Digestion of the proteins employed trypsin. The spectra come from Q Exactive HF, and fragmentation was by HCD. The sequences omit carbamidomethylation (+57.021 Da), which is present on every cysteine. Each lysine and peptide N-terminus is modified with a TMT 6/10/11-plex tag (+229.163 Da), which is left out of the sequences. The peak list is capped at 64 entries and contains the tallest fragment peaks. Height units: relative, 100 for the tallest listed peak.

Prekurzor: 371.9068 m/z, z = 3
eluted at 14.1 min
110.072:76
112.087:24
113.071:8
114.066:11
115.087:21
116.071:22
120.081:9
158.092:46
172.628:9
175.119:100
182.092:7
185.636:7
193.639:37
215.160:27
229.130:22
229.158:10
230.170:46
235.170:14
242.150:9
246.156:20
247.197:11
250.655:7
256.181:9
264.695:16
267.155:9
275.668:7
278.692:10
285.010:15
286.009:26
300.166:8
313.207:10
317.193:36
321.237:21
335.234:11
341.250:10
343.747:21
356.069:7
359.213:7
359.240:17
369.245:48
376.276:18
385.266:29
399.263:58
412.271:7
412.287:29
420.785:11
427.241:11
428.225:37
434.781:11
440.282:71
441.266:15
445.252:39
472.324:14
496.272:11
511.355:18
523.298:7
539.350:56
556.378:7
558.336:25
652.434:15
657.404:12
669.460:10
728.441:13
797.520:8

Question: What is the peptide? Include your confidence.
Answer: RAVLQAAR (very strong)

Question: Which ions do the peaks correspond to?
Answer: 112.087 = imm R-NH3; 158.092 = y(1)-NH3+; 175.119 = y(1)+; 193.639 = b(1)++; 229.130 = y(2)-NH3+; 229.158 = b(2)++; 230.170 = tag ion; 242.150 = internal LQ; 246.156 = y(2)+; 278.692 = b(3)++; 300.166 = y(3)-NH3+; 317.193 = y(3)+; 335.234 = b(4)++; 399.263 = b(5)++; 427.241 = y(4)-H2O+; 428.225 = y(4)-NH3+; 434.781 = b(6)++; 440.282 = b(2)-NH3+; 445.252 = y(4)+; 539.350 = b(3)-NH3+; 556.378 = b(3)+; 558.336 = y(5)+; 652.434 = b(4)-NH3+; 657.404 = y(6)+; 669.460 = b(4)+; 728.441 = y(7)+; 797.520 = b(5)+

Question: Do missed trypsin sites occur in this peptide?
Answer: 1 skipped, after R1.

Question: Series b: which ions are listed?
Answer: b1, b2, b3, b4, b5 and b6.

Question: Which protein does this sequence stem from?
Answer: Hypoxia up-regulated protein 1 (HYOU1, Q9Y4L1), residues 186 to 193.